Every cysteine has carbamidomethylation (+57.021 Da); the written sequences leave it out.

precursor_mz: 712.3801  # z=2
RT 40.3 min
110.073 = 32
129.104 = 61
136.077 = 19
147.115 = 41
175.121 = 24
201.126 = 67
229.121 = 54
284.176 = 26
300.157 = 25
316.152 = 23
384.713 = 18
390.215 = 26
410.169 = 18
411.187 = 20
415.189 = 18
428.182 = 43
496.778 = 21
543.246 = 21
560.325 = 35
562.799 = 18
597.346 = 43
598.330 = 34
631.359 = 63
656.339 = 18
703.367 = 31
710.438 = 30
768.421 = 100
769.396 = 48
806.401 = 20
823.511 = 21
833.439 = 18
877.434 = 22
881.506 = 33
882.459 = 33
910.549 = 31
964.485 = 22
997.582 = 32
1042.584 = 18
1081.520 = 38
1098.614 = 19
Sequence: DLADQLHAAVGASR (99%)
Mods: none | Formula: C59H98N20O21 | Intensity explained: 47% | Bond coverage: 9 of 13 | From protein: Electron transfer flavoprotein subunit alpha, mitochondrial (ETFA, P13804) | Residues: 236-249 | Measured neutral mass: 1422.746 Da | Cleavage: one end was not made by the enzyme | Order not fixed by the main ion series: D1-L2, A9-V10, G11-S13
Assigned peaks: immonium H (110.073), y1 (175.121), a2 (201.126), b2 (229.121), b3 (300.157), y8^2 (384.713), y4 (390.215), b4 (415.189), y10-NH3^2 (496.778), b5 (543.246), y6 (560.325), y11^2 (562.799), y7 (631.359), b6 (656.339), p-H2O^2 (703.367), y8 (768.421), y9 (881.506)

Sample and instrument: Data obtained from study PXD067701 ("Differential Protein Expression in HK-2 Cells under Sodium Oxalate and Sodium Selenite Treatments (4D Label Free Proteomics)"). The sample was taken from Homo sapiens. Sample details: strain: HK-2; material: cells; treatment: sodium oxalate. Digested with trypsin. Instrument and fragmentation method: Q Exactive, HCD.